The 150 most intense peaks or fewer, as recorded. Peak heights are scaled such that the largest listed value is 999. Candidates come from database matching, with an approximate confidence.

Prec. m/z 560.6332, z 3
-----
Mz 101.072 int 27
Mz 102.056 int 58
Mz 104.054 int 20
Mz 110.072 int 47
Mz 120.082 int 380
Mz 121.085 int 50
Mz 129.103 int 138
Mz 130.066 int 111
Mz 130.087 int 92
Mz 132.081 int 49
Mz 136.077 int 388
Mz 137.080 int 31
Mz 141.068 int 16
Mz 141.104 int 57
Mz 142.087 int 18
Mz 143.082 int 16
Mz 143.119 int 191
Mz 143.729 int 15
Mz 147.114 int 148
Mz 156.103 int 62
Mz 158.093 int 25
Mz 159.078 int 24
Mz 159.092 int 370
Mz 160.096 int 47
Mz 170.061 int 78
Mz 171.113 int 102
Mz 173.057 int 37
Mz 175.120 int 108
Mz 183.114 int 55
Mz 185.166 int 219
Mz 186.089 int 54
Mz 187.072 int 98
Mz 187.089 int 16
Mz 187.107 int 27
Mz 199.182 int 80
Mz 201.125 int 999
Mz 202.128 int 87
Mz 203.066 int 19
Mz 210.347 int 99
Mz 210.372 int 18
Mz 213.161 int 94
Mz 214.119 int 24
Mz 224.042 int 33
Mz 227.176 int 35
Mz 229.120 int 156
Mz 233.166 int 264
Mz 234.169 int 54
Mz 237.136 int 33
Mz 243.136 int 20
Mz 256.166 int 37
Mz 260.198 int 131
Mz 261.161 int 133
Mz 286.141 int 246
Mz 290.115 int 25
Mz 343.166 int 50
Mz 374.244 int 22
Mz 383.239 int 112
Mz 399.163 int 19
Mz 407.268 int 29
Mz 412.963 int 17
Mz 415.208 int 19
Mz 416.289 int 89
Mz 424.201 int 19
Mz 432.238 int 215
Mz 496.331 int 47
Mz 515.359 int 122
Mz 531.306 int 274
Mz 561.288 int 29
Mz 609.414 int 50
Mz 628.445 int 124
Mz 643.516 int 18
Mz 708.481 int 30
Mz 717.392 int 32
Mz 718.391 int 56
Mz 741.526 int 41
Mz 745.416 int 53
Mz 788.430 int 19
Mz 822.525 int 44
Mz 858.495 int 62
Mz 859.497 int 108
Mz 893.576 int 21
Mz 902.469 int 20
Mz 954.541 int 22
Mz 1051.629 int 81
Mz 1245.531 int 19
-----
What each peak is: 147.114 = y1+ +K; 260.198 = y2+ +L; 416.289 = y4+ +GV; 515.359 = y5+ +V; 628.445 = y6+ +L; 741.526 = y7+ +L; 173.057 = b2+ +DG; 129.103 = y1-H2O+; 130.087 = y1-NH3+; 745.416 = y14-H2O++; 101.072 = immonium Q; 102.056 = immonium E; 136.077 = immonium Y; 137.080 = immonium Y isotope
Best hit: DGYGQTESTLLVGVLK
How sure: probable, 90%
Could also be: none in contention
Molecular formula: C74H122N18O26
Explained intensity: 19%
Backbone bonds with an ion: 7 of 15
Source protein: Uncharacterized acyl--CoA ligase YtcI (ytcI, C0SPB0)
Residues: 317-332
Observed mass: 1678.878 Da
Order taken from the database: D1-G2, Y3-T9, G13-V14

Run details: Sampled organism(s): Bacillus subtilis subsp. subtilis str. 168. The sample: strain: 168. Protease: trypsin. The instrument in this experiment was Q Exactive.